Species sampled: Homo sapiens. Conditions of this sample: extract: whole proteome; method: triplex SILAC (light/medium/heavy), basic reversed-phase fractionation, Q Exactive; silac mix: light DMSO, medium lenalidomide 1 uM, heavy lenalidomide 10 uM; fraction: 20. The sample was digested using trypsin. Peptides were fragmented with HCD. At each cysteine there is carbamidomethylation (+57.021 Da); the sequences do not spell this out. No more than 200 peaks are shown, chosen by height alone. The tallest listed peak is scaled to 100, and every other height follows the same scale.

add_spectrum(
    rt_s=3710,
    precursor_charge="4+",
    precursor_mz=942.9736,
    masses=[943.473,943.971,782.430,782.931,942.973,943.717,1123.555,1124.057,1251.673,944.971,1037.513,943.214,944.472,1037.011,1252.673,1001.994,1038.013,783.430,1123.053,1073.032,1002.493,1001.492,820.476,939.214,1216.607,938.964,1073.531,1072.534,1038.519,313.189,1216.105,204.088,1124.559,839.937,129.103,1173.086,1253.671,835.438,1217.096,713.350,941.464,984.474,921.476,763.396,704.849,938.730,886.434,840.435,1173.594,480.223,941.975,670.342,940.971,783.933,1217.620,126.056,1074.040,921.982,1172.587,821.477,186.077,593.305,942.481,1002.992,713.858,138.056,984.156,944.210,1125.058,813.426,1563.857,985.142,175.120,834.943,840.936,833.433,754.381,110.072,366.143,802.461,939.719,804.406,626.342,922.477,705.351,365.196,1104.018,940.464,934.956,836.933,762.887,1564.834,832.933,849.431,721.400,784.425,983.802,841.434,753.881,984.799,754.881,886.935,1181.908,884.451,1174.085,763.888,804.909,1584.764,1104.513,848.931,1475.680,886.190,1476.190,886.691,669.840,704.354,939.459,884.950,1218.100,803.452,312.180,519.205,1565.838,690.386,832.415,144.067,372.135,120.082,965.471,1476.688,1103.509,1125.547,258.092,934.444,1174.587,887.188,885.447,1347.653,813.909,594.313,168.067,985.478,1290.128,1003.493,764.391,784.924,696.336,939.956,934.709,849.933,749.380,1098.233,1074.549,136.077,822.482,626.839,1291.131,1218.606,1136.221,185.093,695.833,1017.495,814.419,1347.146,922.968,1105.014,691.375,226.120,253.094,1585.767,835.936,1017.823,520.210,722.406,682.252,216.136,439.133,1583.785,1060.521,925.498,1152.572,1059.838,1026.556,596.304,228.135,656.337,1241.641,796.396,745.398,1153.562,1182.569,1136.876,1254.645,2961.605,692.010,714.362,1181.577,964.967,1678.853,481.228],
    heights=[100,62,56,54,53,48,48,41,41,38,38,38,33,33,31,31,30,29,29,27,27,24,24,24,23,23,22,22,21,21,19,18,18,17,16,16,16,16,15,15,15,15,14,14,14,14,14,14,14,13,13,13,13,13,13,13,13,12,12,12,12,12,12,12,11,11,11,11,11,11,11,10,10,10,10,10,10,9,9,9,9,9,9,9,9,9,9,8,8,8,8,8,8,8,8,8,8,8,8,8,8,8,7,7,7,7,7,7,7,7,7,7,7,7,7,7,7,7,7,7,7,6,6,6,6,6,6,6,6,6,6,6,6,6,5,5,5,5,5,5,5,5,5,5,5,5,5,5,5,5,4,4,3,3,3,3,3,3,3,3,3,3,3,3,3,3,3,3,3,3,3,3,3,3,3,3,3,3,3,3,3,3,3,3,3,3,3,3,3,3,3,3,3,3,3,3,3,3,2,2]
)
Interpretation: LNHDLKVPCNFSVTAACYDPSKPQTQMQLIHR
Confidence: 99%
Chemical formula: C163H258N48O49S3
Error: +8.4 ppm
Backbone bonds with an ion: 21 of 31
Source protein: Lariat debranching enzyme (DBR1, Q9UK59)
Measured neutral mass: 3767.865 Da
Interpreted peaks:
110.072: imm. H
120.082: imm. F
136.077: imm. Y
175.120: y1
185.093: int PS
216.136: int SK
226.120: int PQ
228.135: b2
253.094: int HD
258.092: int PC
312.180: y2
313.189: int PSK
365.196: b3
372.135: int PCN
439.133: int CYD
480.223: b4
481.228: b4 M+1
519.205: int PCNF
520.210: int PCNF M+1
593.305: b5
594.313: b5 M+1
596.304: b10(2+)
626.342: y10(2+)
626.839: y10(2+) M+1
669.840: b11(2+)
690.386: y11(2+)
704.354: b12-H2O(2+)
704.849: b12-NH3(2+)
705.351: b12-NH3(2+) M+1
713.350: b12(2+)
713.858: b12(2+) M+1
714.362: b12(2+) M+2
721.400: b6
722.406: b6 M+1
753.881: b13-H2O(2+)
754.381: b13-NH3(2+)
754.881: b13-NH3(2+) M+1
762.887: b13(2+)
782.430: y13(2+)
782.931: y13(2+) M+1
783.430: y13(2+) M+2
783.933: y13(2+) M+3
802.461: b7-H2O
803.452: b7-NH3
804.406: b14-H2O(2+)
804.909: b14-H2O(2+) M+1
820.476: b7
821.477: b7 M+1
822.482: b7 M+2
839.937: y14(2+)
840.435: y14(2+) M+1
840.936: y14(2+) M+2
841.434: y14(2+) M+3
848.931: b15(2+)
849.431: b15(2+) M+1
849.933: b15(2+) M+2
884.451: b16(2+)
884.950: b16(2+) M+1
885.447: b16(2+) M+2
886.190: y30(4+)
886.434: y30(4+) M+1
886.691: y30(4+) M+2
886.935: y30(4+) M+3
921.476: y15(2+)
921.982: y15(2+) M+1
922.477: y15(2+) M+2
942.973: prec(4+)
983.802: y25(3+)
1001.492: y16(2+)
1001.994: y16(2+) M+1
1002.493: y16(2+) M+2
1002.992: y16(2+) M+3
1026.556: y8
1037.011: y17(2+)
1037.513: y17(2+) M+1
1038.013: y17(2+) M+2
1038.519: y17(2+) M+3
1060.521: b9-NH3
1072.534: y18(2+)
1073.032: y18(2+) M+1
1073.531: y18(2+) M+2
1074.040: y18(2+) M+3
1103.509: b19(2+)
1104.018: b19(2+) M+1
1104.513: b19(2+) M+2
1105.014: b19(2+) M+3
1123.053: y19(2+)
1123.555: y19(2+) M+1
1124.057: y19(2+) M+2
1124.559: y19(2+) M+3
1172.587: y20(2+)
1173.086: y20(2+) M+1
1173.594: y20(2+) M+2
1216.105: y21(2+)
1216.607: y21(2+) M+1
1251.673: y10
1252.673: y10 M+1
1253.671: y10 M+2
1563.857: y13